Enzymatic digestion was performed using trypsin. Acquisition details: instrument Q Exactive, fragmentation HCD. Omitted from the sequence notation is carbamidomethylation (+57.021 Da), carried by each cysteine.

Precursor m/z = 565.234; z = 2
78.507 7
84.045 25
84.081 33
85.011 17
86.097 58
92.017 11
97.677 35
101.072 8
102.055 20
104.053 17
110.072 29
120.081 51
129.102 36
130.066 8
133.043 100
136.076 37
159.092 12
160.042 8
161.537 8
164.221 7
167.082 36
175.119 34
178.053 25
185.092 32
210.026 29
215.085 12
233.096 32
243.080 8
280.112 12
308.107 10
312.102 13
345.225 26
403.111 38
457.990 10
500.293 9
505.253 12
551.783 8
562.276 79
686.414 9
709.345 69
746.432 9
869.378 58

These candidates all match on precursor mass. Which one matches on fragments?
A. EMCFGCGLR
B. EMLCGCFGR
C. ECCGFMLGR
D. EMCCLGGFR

It is A, EMCFGCGLR.

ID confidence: high, 99%
Assigned peaks:
175.12	y1
345.23	y3
505.25	y4
562.28	y5
709.35	y6
869.38	y7
243.08	b2-H2O
403.11	b3-H2O
102.06	a1
233.10	a2
280.11	int(CF-CO)
308.11	int(CF)
84.05	E-H2O immonium
86.10	L/I immonium
104.05	M immonium
120.08	F immonium
133.04	C(cam) immonium